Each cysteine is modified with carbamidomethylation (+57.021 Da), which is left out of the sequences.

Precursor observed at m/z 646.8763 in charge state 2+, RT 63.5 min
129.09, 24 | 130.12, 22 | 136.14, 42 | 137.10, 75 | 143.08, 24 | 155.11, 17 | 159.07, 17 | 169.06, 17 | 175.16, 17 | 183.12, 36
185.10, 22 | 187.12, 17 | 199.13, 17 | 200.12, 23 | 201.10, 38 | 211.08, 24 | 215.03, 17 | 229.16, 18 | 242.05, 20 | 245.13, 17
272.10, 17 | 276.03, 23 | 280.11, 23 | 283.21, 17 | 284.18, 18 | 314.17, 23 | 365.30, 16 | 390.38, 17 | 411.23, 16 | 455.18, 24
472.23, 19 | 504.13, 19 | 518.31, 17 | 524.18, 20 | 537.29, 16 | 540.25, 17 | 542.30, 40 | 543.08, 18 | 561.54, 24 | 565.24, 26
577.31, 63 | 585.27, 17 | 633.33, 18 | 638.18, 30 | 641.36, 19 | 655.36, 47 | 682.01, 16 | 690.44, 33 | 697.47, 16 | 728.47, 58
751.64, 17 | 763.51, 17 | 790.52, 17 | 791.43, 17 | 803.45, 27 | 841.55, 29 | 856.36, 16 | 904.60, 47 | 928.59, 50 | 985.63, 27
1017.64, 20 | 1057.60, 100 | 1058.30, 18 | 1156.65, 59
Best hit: K(+8.01)VESLWPIFR(+10.01) (high)
Elemental formula: C50[13C]12H95N9[15N]6O14 | Calculated mass: 1291.7408 Da | Precursor error: -2.1 ppm | Source protein: Protein BUD31 homolog (BUD31, P41223) | Position in protein: 42-51 | Species: Homo sapiens | Observed mass: 1291.738 Da | Order taken from the database: P7-F9
Annotation: 1057.60 [y8], 1156.65 [y9], 728.47 [y5], 928.59 [y7], 542.30 [y4], 638.18 [prec-H2O++], 841.55 [y6], 565.24 [b5], 314.17 [y2-H2O], 185.10 [y1], 159.07 [W immonium], 365.30 [b3]

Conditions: Sample from Homo sapiens. Recorded for this sample: strain: HEK293 Flp-In T-REx; material: whole cell lysate; medium: SILAC DMEM high glucose with 10% dialyzed FBS; time: 72 h after siRNA transfection; silac mix: TRABD siRNA versus non-targeting siRNA. Proteins were subjected to digestion with trypsin. Acquisition: HCD on Orbitrap Ascend. The fragment scans are low resolution (about ±0.5 m/z).